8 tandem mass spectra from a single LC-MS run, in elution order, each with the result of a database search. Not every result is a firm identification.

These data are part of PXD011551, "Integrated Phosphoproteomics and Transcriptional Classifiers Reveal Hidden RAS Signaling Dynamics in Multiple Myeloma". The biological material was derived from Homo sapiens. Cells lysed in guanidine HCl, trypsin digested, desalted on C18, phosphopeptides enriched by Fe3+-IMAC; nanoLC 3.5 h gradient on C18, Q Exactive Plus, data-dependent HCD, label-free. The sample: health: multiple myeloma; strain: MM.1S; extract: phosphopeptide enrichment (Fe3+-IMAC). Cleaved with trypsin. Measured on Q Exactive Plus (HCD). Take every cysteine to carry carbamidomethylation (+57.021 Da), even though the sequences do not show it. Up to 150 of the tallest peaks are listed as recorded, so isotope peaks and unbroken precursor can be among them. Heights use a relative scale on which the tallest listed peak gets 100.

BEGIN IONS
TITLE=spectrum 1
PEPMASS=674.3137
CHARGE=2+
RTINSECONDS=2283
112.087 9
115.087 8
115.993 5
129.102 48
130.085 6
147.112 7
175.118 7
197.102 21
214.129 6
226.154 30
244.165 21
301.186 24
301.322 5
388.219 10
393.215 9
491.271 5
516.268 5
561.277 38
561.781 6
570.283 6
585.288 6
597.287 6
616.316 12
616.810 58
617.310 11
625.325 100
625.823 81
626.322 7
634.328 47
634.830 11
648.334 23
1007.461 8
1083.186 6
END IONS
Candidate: GRYRS(ph)PYSGPK - near certain
PTMs: phosphorylation on S5 | Molecular formula: C56H87N18O19P | Matched intensity: 61% | Cleavages seen: 6 of 10
Fragment assignments: 625.325 is p-H3PO4^2 | 625.823 is p-H3PO4^2 iso1 | 129.102 is y1-H2O | 226.154 is y2-H2O | 301.186 is y3 | 648.334 is y6 | 244.165 is y2 | 197.102 is b2-NH3 | 388.219 is y4 | 112.087 is immonium R-NH3 | 147.112 is y1 | 626.322 is p-H3PO4^2 iso2 | 130.085 is y1-NH3 | 214.129 is b2 | 516.268 is b4-NH3

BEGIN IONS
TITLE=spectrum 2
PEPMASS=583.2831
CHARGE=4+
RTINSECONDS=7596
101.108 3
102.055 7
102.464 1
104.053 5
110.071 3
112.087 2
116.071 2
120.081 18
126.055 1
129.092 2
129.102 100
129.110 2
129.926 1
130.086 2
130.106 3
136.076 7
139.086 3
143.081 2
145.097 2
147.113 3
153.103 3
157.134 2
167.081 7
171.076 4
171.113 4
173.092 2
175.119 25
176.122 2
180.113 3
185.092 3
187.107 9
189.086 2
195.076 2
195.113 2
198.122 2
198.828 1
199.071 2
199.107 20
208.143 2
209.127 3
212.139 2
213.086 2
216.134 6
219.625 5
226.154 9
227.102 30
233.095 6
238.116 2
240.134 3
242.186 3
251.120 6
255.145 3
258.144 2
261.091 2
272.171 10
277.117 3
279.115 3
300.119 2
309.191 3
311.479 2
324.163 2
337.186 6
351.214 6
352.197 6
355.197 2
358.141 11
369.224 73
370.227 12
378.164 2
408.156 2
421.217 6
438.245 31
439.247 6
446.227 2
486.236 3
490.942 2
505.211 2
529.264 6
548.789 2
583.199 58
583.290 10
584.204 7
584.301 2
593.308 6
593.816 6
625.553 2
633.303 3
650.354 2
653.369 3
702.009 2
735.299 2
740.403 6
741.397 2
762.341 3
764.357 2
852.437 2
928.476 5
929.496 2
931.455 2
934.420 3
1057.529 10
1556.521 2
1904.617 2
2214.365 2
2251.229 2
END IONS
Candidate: KPEMFETAIKESTSSKS(ph)PPR - near certain
PTMs: phosphorylation on S17 | Molecular formula: C97H161N26O36PS | Matched intensity: 57% | Cleavages seen: 10 of 19
Fragment assignments: 369.224 is y3 | 438.245 is y4-H3PO4 | 227.102 is internal PE | 175.119 is y1 | 199.107 is internal PE-CO | 120.081 is immonium F | 370.227 is y3 iso1 | 358.141 is internal PEM | 272.171 is y2 | 1057.529 is y10-H3PO4 | 226.154 is b2 | 102.055 is immonium E | 740.403 is y7-H3PO4 | 337.186 is b3-H2O | 352.197 is y3-NH3 | 216.134 is internal SK | 233.095 is internal EM-CO | 439.247 is y4-H3PO4 iso1 | 593.308 is y11-H3PO4^2 | 251.120 is y6^3 | 351.214 is y3-H2O | 529.264 is y10-H3PO4^2 | 219.625 is y4-H3PO4^2 | 928.476 is y9-H3PO4 | 104.053 is immonium M | 171.076 is internal ST-H2O | 277.117 is internal FE | 653.369 is y6-H3PO4 | 934.420 is b8 | 486.236 is b4 | 762.341 is b6 | 633.303 is b5 | 101.108 is a1 | 240.134 is internal KE-H2O | 279.115 is internal MF | 242.186 is internal IK | 209.127 is b2-NH3 | 255.145 is y2-NH3 | 505.211 is internal PEMF | 145.097 is internal TA-CO | 173.092 is internal TA | 378.164 is internal FET | 735.299 is internal PEMFET | 176.122 is y1 iso1 | 408.156 is internal EMF | 189.086 is internal ST | 258.144 is internal KE | 198.122 is internal SK-H2O | 112.087 is immonium R-NH3 | 355.197 is b3 | 195.113 is internal PP | 261.091 is internal EM | 208.143 is b2-H2O

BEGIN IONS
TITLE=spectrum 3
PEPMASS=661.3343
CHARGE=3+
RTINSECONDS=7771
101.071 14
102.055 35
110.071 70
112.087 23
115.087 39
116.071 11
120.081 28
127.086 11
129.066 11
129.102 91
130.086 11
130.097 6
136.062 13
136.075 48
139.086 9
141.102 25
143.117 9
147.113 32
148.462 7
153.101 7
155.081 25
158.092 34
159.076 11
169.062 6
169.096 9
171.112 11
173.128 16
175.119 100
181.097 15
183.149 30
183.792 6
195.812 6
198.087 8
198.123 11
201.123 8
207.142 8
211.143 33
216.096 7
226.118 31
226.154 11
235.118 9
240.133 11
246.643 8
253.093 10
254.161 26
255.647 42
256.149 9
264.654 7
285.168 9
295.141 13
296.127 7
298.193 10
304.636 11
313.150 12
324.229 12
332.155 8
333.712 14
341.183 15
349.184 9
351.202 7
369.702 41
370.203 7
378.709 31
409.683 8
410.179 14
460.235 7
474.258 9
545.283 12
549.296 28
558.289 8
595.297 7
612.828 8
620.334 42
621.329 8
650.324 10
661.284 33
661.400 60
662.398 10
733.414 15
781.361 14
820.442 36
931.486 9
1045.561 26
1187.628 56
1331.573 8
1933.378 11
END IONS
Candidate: QRRS(ph)LDTPQSLASLSSR - toss-up; or QRRSLDT(ph)PQSLASLSSR - toss-up
The doubt is over which residue is modified.
Fragment assignments under the best match: 175.119 is y1 | 255.647 is b4-H3PO4^2 | 620.334 is y6 | 369.702 is b6-H3PO4^2 | 820.442 is y8 | 158.092 is y1-NH3 | 549.296 is y5 | 1045.561 is y10 | 112.087 is immonium R-NH3 | 733.414 is y7 | 410.179 is b6-NH3^2 | 101.071 is a1 | 295.141 is internal PQS-H2O | 313.150 is internal PQS | 304.636 is b4^2 | 349.184 is y3 | 931.486 is y9-NH3 | 285.168 is b2 | 256.149 is b4-H3PO4^2 iso1 | 409.683 is b6-H2O^2 | 332.155 is y3-NH3 | 296.127 is b4-NH3^2 | 370.203 is b6-H3PO4^2 iso1

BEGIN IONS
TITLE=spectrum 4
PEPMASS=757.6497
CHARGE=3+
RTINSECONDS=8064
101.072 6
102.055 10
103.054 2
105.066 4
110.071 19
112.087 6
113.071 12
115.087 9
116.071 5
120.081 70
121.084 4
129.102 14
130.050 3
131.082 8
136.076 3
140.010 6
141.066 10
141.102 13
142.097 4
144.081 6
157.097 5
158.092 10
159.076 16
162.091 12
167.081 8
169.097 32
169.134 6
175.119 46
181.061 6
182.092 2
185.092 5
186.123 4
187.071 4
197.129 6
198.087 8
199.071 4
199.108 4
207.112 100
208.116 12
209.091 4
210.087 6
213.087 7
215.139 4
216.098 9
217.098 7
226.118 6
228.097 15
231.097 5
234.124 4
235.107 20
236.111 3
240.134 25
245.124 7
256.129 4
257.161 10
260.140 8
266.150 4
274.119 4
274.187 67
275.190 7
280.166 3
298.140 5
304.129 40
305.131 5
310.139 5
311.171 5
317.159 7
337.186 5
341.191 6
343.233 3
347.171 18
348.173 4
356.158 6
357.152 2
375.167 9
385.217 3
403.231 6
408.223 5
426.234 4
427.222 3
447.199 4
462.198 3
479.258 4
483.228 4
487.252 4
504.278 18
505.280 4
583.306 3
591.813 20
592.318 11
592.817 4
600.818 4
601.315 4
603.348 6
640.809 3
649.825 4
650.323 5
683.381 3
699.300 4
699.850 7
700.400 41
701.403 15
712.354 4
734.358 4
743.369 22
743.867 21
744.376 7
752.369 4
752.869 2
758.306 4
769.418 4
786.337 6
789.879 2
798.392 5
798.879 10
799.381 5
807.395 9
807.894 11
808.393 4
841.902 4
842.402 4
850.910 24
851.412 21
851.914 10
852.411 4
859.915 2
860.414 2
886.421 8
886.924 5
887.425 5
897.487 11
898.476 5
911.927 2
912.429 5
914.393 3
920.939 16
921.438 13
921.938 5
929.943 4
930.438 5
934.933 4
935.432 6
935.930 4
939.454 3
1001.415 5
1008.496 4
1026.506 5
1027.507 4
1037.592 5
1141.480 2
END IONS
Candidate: SFS(ph)ASQSTDREGAS(ph)PVTEVR - very likely; or S(ph)FSASQSTDREGAS(ph)PVTEVR - long shot
The doubt is over which residue is modified.
PTMs: phosphorylation on S3 and phosphorylation on S14 | Molecular formula: C86H141N27O41P2 | Matched intensity: 59% | Cleavages seen: 9 of 19
Fragment assignments under the best match: 207.112 is a2 | 120.081 is immonium F | 274.187 is y2 | 175.119 is y1 | 700.400 is y6 | 304.129 is b3-H3PO4 | 850.910 is y16-H3PO4^2 | 743.369 is y14-H3PO4^2 | 851.412 is y16-H3PO4^2 iso1 | 743.867 is y14-H3PO4^2 iso1 | 235.107 is b2 | 591.813 is y11-H3PO4^2 | 504.278 is y4 | 159.076 is internal AS | 701.403 is y6 iso1 | 208.116 is a2 iso1 | 897.487 is y9-H3PO4 | 592.318 is y11-H3PO4^2 iso1 | 807.894 is y15-H3PO4^2 iso1 | 141.066 is internal AS-H2O | 158.092 is y1-NH3 | 851.914 is y16-H3PO4^2 iso2 | 257.161 is y2-NH3 | 102.055 is immonium E | 216.098 is internal SQ | 807.395 is y15-H3PO4^2 | 375.167 is b4-H3PO4 | 131.082 is internal AS-CO | 198.087 is internal SQ-H2O | 699.850 is y13-H3PO4^2 | 217.098 is b2-H2O | 275.190 is y2 iso1 | 213.087 is internal TE-H2O | 169.134 is internal PV-CO | 197.129 is internal PV | 935.432 is y17^2 | 112.087 is immonium R-NH3 | 403.231 is y3 | 101.072 is immonium Q | 603.348 is y5 | 305.131 is b3-H3PO4 iso1 | 231.097 is internal TE | 121.084 is immonium F iso1 | 505.280 is y4 iso1 | 592.817 is y11-H3PO4^2 iso2 | 187.071 is internal EG | 935.930 is y17^2 iso1 | 808.393 is y15-H3PO4^2 iso2 | 852.411 is y16-H3PO4^2 iso3 | 487.252 is y4-NH3 | 769.418 is y7-H3PO4 | 683.381 is y6-NH3 | 640.809 is y11^2 | 385.217 is y3-H2O | 462.198 is b5-H3PO4 | 427.222 is internal PVTE | 236.111 is b2 iso1

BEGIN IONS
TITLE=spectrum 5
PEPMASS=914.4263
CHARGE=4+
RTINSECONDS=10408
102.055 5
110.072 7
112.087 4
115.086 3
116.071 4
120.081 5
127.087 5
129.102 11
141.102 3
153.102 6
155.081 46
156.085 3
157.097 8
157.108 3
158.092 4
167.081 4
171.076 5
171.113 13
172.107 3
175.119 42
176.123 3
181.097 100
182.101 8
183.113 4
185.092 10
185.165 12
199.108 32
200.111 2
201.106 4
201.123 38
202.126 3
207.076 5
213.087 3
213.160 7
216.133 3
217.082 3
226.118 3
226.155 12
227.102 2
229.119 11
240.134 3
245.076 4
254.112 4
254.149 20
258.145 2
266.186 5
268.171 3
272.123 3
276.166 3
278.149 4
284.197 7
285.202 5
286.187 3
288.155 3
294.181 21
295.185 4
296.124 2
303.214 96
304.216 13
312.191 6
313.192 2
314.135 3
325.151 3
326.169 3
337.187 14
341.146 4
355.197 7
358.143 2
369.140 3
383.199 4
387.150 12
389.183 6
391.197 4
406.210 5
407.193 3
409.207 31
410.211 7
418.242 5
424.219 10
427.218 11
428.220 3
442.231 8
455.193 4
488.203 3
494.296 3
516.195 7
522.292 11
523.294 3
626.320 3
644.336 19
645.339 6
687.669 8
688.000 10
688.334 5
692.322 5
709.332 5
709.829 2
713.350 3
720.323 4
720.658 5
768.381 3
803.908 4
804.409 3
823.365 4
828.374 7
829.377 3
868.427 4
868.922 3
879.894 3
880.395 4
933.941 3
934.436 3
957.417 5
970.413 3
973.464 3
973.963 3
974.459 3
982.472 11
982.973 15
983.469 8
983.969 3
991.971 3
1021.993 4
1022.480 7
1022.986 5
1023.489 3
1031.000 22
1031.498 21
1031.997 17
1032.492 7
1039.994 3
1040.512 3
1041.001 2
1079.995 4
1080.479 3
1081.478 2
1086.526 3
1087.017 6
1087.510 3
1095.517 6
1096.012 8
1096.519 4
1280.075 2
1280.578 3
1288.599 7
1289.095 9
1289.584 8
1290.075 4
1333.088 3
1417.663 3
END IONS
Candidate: DLPTIPGVTSPSSDEPPMEASQSHLRNS(ph)PEDKR - toss-up; or DLPTIPGVTSPSSDEPPMEAS(ph)QSHLRNSPEDKR - long shot; or DLPTIPGVTSPSSDEPPMEASQS(ph)HLRNSPEDKR - long shot
The doubt is over which residue is modified.
Fragment assignments under the best match: 303.214 is y2 | 175.119 is y1 | 201.123 is a2 | 409.207 is b4-H2O | 1031.000 is y18-H3PO4^2 | 294.181 is internal LPT-H2O | 1031.498 is y18-H3PO4^2 iso1 | 254.149 is internal PGV | 644.336 is y5 | 1031.997 is y18-H3PO4^2 iso2 | 982.973 is y17-H3PO4^2 iso1 | 304.216 is y2 iso1 | 387.150 is internal PSSD | 982.472 is y17-H3PO4^2 | 427.218 is b4 | 522.292 is b5-H2O | 229.119 is b2 | 1289.095 is y23-H3PO4^2 iso1 | 442.231 is internal PGVTS | 1096.012 is y19-H3PO4^2 iso1 | 983.469 is y17-H3PO4^2 iso2 | 1288.599 is y23-H3PO4^2 | 355.197 is internal PGVT | 1032.492 is y18-H3PO4^2 iso3 | 110.072 is immonium H | 410.211 is b4-H2O iso1 | 516.195 is internal PSSDE | 1095.517 is y19-H3PO4^2 | 645.339 is y5 iso1 | 312.191 is internal LPT | 102.055 is immonium E | 720.658 is y18^3 iso1 | 418.242 is y3 | 285.202 is y2-H2O | 803.908 is y14-H3PO4^2 | 112.087 is immonium R-NH3 | 1096.519 is y19-H3PO4^2 iso2 | 1079.995 is y18^2 | 254.112 is internal SPS-H2O | 295.185 is internal LPT-H2O iso1 | 868.427 is y15-H3PO4^2 | 455.193 is internal EPPM | 158.092 is y1-NH3 | 720.323 is y18^3 | 176.123 is y1 iso1 | 804.409 is y14-H3PO4^2 iso1 | 934.436 is y16-H3PO4^2 iso1 | 326.169 is b3 | 868.922 is y15-H3PO4^2 iso1 | 768.381 is y13-H3PO4^2 | 202.126 is a2 iso1 | 286.187 is y2-NH3 | 523.294 is b5-H2O iso1 | 933.941 is y16-H3PO4^2 | 626.320 is y5-H2O | 157.108 is y1-H2O | 428.220 is b4 iso1 | 713.350 is y6-H3PO4 | 272.123 is internal SPS | 240.134 is internal GVT-H2O | 983.969 is y17-H3PO4^2 iso3 | 288.155 is internal VTS | 313.192 is internal LPT iso1 | 258.145 is internal GVT | 358.143 is internal PME

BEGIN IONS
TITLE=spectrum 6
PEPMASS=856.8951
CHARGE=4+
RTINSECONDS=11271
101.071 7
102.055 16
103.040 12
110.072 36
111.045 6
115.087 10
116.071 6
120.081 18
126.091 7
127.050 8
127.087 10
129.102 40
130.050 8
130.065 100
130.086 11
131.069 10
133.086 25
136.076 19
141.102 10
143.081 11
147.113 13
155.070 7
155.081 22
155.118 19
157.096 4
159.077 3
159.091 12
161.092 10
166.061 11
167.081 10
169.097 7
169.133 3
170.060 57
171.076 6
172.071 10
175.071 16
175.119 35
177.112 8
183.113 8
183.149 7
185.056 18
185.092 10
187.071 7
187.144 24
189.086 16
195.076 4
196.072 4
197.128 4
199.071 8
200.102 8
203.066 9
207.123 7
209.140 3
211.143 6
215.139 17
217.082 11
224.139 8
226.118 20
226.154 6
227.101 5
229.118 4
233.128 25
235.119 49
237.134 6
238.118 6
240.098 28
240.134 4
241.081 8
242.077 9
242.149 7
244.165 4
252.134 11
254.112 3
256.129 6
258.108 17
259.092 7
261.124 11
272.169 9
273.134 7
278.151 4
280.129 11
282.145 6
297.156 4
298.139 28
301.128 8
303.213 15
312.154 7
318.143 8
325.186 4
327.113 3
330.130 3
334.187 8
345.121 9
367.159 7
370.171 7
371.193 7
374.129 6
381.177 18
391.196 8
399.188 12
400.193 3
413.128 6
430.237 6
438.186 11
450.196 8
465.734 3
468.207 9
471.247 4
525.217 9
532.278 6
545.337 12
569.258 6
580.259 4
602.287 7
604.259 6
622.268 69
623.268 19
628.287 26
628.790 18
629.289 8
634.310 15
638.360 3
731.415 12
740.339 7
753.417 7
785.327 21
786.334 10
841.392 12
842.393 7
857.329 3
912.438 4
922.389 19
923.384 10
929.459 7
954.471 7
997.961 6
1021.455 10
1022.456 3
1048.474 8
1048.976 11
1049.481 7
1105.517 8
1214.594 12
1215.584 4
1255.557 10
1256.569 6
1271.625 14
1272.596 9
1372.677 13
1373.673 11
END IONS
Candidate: TSS(ph)LDTITGPYLTGQWPRDPHVHYPSCMK - long shot; or TSSLDT(ph)ITGPYLTGQWPRDPHVHYPSCMK - long shot; or TSSLDTIT(ph)GPYLTGQWPRDPHVHYPSCMK - long shot; or TSSLDTITGPY(ph)LTGQWPRDPHVHYPSCMK - long shot
The doubt is over which residue is modified.
Fragment assignments under the best match: 622.268 is y5 | 129.102 is y1-H2O | 110.072 is immonium H | 628.287 is y10^2 | 785.327 is y6 | 623.268 is y5 iso1 | 922.389 is y7 | 136.076 is immonium Y | 628.790 is y10^2 iso1 | 258.108 is b3-H3PO4 | 189.086 is b2 | 634.310 is internal PHVHY | 1271.625 is b23-H3PO4^2 | 147.113 is y1 | 159.091 is immonium W | 130.086 is y1-NH3 | 438.186 is y3 | 261.124 is y2-NH3 | 1048.976 is y17^2 iso1 | 161.092 is a2 | 1255.557 is y10 | 1021.455 is y8 | 786.334 is y6 iso1 | 345.121 is internal PSC | 525.217 is y4 | 629.289 is y10^2 iso2 | 318.143 is internal GPY | 334.187 is internal PHV | 1048.474 is y17^2 | 1049.481 is y17^2 iso2 | 101.071 is immonium Q | 371.193 is b4-H3PO4 | 1256.569 is y10 iso1 | 997.961 is y16^2 | 171.076 is b2-H2O | 256.129 is internal TGP | 532.278 is internal PYLTG | 604.259 is y5-H2O | 238.118 is internal TGP-H2O | 278.151 is y2 | 471.247 is internal PHVH | 327.113 is internal PSC-H2O | 1022.456 is y8 iso1

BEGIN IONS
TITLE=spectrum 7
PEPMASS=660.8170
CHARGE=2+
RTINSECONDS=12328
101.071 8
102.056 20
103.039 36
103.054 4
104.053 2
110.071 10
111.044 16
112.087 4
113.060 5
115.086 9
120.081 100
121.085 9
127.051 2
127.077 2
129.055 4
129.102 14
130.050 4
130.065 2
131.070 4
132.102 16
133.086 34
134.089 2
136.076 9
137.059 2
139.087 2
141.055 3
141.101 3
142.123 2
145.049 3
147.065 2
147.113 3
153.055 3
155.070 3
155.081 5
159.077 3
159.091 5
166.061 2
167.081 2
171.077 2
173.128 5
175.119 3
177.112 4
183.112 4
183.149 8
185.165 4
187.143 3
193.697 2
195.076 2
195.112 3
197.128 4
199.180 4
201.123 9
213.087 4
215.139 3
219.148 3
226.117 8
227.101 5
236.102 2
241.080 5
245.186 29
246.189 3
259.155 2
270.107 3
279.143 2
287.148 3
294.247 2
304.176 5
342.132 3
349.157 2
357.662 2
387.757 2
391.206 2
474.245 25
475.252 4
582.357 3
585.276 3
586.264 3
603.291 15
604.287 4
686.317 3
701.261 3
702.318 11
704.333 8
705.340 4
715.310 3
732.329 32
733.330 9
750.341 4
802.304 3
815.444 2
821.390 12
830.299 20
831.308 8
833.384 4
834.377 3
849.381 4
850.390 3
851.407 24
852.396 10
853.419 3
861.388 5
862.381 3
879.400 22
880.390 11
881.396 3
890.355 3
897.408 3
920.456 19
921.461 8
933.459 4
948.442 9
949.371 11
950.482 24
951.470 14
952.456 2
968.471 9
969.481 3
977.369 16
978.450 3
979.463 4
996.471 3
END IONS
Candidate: RFST(ph)EEFVLL - very likely; or RFS(ph)TEEFVLL - long shot
The doubt is over which residue is modified.
PTMs: phosphorylation on T4 | Molecular formula: C58H90N13O20P | Matched intensity: 40% | Cleavages seen: 7 of 9
Fragment assignments under the best match: 120.081 is immonium F | 732.329 is b6-H3PO4 | 245.186 is y2 | 474.245 is b4-H3PO4 | 879.400 is b7-H3PO4 | 830.299 is b6 | 102.056 is immonium E | 132.102 is y1 | 977.369 is b7 | 603.291 is b5-H3PO4 | 949.371 is a7 | 121.085 is immonium F iso1 | 733.330 is b6-H3PO4 iso1 | 831.308 is b6 iso1 | 304.176 is b2 | 475.252 is b4-H3PO4 iso1 | 112.087 is immonium R-NH3 | 246.189 is y2 iso1 | 978.450 is b8-H3PO4 | 701.261 is b5 | 342.132 is b5-H2O^2 | 287.148 is b2-NH3 | 586.264 is b9-H2O^2 | 802.304 is a6 | 391.206 is b3

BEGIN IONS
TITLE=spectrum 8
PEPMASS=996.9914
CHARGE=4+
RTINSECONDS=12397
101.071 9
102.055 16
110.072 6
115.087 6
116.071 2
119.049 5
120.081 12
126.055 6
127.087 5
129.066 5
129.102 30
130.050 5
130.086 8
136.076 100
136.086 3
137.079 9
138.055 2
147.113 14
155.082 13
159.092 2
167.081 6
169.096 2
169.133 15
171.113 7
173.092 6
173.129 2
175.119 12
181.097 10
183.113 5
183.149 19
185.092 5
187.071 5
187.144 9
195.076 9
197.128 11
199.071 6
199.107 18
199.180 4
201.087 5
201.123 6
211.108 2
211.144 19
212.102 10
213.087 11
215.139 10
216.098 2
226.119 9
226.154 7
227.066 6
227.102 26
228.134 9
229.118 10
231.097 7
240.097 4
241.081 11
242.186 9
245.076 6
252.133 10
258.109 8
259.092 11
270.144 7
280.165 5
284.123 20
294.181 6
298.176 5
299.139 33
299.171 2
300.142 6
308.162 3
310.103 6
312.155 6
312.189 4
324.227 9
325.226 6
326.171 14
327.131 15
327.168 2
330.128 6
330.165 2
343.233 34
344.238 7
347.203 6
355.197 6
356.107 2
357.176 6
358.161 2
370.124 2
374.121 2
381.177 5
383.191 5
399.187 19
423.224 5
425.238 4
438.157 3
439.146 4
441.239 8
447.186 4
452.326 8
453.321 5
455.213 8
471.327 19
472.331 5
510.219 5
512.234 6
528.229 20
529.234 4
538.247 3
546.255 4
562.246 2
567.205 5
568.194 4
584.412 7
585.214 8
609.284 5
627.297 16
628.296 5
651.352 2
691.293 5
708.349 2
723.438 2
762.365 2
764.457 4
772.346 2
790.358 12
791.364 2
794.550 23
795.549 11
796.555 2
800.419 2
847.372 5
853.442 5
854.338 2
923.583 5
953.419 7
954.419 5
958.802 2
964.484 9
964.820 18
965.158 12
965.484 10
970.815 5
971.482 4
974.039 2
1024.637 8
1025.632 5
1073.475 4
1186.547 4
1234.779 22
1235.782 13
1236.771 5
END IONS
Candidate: YYPTAEEVY(ph)GPEVETIVQEEDTQPLTEPIIKPVK - toss-up; or YYPTAEEVYGPEVET(ph)IVQEEDTQPLTEPIIKPVK - long shot; or YYPTAEEVYGPEVETIVQEEDT(ph)QPLTEPIIKPVK - long shot
The doubt is over which residue is modified.
Fragment assignments under the best match: 136.076 is immonium Y | 343.233 is y3 | 299.139 is a2 | 129.102 is y1-H2O | 794.550 is y7 | 1234.779 is y11 | 284.123 is internal GPE | 528.229 is internal PTAEE | 399.187 is internal PTAE | 471.327 is y4 | 102.055 is immonium E | 627.297 is internal PTAEEV | 327.131 is b2 | 326.171 is internal PEV | 147.113 is y1 | 1235.782 is y11 iso1 | 795.549 is y7 iso1 | 252.133 is internal PTA-H2O | 101.071 is immonium Q | 137.079 is immonium Y iso1 | 324.227 is internal PII | 1024.637 is y9 | 130.086 is y1-NH3 | 455.213 is internal PEVE | 270.144 is internal PTA | 344.238 is y3 iso1 | 953.419 is b8 | 584.412 is y5 | 300.142 is a2 iso1 | 294.181 is internal PLT-H2O | 312.155 is internal VET-H2O | 330.128 is internal AEE | 357.176 is internal VQE | 628.296 is internal PTAEEV iso1 | 1025.632 is y9 iso1 | 923.583 is y8 | 472.331 is y4 iso1 | 383.191 is internal GPEV | 954.419 is b8 iso1 | 529.234 is internal PTAEE iso1 | 312.189 is internal PLT | 308.162 is internal PEV-H2O | 356.107 is internal EED-H2O | 327.168 is internal TQP | 723.438 is y13-H2O^2 | 330.165 is internal VET | 974.039 is y17-H2O^2 | 796.555 is y7 iso2 | 374.121 is internal EED | 358.161 is internal EEV